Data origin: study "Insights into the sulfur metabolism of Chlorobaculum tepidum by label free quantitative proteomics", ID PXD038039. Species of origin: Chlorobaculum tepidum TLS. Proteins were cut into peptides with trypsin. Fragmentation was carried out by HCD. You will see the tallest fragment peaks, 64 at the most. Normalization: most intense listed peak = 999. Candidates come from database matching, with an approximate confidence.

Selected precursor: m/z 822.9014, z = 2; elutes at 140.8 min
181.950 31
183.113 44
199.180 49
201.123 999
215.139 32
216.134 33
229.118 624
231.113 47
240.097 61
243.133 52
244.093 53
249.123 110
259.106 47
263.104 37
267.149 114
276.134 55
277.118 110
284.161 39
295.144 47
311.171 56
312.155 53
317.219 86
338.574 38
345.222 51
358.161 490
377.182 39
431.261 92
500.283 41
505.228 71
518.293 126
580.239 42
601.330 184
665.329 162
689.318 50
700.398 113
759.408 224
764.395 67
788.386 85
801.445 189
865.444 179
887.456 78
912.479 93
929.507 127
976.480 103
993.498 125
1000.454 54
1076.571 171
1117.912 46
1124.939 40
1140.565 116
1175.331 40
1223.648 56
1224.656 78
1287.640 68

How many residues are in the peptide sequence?
The peptide is 14 residues long.

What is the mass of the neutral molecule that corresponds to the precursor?
Applying (m/z − 1.00728) × 2 yields 1643.788 Da.

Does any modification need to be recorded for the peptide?
Yes, the peptide has oxidation on M9.

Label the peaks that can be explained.
317.219: y3+ +GLK
431.261: y4+ +N
518.293: y5+ +S
665.329: y6+ +M[Oxidation]
764.395: y7+ +V
865.444: y8+ +T
993.498: y9+ +Q
1140.565: y10+ +F
1287.640: y11+ +F
229.118: b2+ +DL
358.161: b3+ +E
505.228: b4+ +F
500.283: y5-H2O+
601.330: y6-CH4SO+
700.398: y7-CH4SO+
801.445: y8-CH4SO+
929.507: y9-CH4SO+
976.480: y9-NH3+
1076.571: y10-CH4SO+
1223.648: y11-CH4SO+
201.123: a2+
215.139: internal-LE-CO
243.133: internal-LE
249.123: internal-EF-CO
259.106: internal-SNG
267.149: internal-FF-CO
276.134: internal-FQ
277.118: internal-EF
295.144: internal-FF
377.182: internal-FQT
1224.656: y11-CH4SO+ iso1

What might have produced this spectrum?
DLEFFQTVM[Oxidation]SNGLK
Reliability: near certain, 99%

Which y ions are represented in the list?
y3, y4, y5, y6, y7, y8, y9, y10 and y11.

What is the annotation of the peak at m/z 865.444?
For m/z 865.444, the assignment is y8+: the last 8 residues (TVMSNGLK), charge 1+.

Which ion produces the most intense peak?
Peak m/z 201.123 -> a2+: the first 2 residues (DL), charge 1+, minus CO.